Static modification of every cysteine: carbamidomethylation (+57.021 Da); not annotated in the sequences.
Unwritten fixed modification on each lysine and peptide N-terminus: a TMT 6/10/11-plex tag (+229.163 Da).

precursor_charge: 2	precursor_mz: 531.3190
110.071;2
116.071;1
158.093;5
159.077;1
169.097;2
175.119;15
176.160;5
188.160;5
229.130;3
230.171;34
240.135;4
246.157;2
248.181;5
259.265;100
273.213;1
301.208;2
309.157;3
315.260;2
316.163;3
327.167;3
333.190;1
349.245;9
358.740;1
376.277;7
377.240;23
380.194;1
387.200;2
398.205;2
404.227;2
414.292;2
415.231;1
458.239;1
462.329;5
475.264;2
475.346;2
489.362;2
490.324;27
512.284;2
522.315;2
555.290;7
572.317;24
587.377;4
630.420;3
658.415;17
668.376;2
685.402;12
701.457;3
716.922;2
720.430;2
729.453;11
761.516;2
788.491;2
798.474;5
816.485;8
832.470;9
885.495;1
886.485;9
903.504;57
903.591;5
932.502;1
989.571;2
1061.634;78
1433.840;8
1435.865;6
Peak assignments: y(1) +R at 175.12 | y(2) +A at 246.16 | y(3) +S at 333.19 | y(4) +A at 404.23 | y(5) +A at 475.26 | y(6) +P at 572.32 | y(7) +L at 685.40 | b(1) +F at 377.24 | b(2) +L at 490.32 | b(3) +P at 587.38 | b(4) +A at 658.42 | b(5) +A at 729.45 | b(6) +S at 816.49 | y(1)-NH3 at 158.09 | y(2)-NH3 at 229.13 | y(3)-NH3 at 316.16 | y(4)-NH3 at 387.20 | y(5)-NH3 at 458.24 | y(6)-NH3 at 555.29 | y(7)-NH3 at 668.38 | b(6)-H2O at 798.47 | a(1) at 349.25 | a(2) at 462.33 | a(4) at 630.42 | a(5) at 701.46 | a(6) at 788.49 | precursor-H2O 2+ at 522.32 | precursor at 1061.63 | PAA internal at 240.14 | PAAS internal at 327.17 | PAASA internal at 398.21 | tag ion at 230.17
ID: FLPAASAR (confidence 99%)
PTMs: only the fixed ones; Theoretical neutral mass: 1060.6232 Da; Explained intensity: 56%; Cleavages seen: 7 of 7; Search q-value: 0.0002; Protein match: tRNA(Met) cytidine acetate ligase (tmcAL, O34513); Location: 225-232; Residues the ladder does not order: none

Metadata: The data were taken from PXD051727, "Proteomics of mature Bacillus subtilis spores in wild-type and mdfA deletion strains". Organism(s): Bacillus subtilis PY79. Experimental condition: strain: PY79; material: mature spores; extract: high pH reversed-phase peptide fraction; fraction: 7. Proteolysis was carried out with trypsin. The instrument was Orbitrap Fusion.